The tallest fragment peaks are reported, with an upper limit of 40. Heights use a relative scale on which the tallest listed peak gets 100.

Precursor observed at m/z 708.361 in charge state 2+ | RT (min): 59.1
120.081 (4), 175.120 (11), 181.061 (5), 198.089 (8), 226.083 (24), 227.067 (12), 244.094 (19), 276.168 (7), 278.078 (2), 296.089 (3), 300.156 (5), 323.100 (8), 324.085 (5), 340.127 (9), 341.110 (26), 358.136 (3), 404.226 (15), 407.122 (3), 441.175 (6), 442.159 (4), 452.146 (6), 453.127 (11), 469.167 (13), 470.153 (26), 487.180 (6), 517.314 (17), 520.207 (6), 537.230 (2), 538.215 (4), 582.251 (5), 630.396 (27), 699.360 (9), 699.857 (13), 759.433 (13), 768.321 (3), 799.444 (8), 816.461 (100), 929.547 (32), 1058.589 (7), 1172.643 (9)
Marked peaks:
175.120 y1 +R
276.168 y2 +T
404.226 y3 +Q
517.314 y4 +L
630.396 y5 +L
759.433 y6 +E
816.461 y7 +G
929.547 y8 +I
1058.589 y9 +E
244.094 b2 +QD
358.136 b3 +N
487.180 b4 +E
226.083 b2-H2O
227.067 b2-NH3
340.127 b3-H2O
341.110 b3-NH3
469.167 b4-H2O
470.153 b4-NH3
582.251 b5-H2O
768.321 b7-H2O
699.360 precursor-H2O(2+)
300.156 int(EIG)
699.857 precursor-H2O(2+) M+1
Likeliest peptide: QDNEIGELLQTR (0.99)
Molecular formula: C58H98N18O23
Explained intensity: 81%
Protein's organism: Homo sapiens
Observed mass: 1414.707 Da
Residues the ladder does not order: Q1-D2

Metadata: Material from Homo sapiens was analysed. Peptide fragmentation: HCD.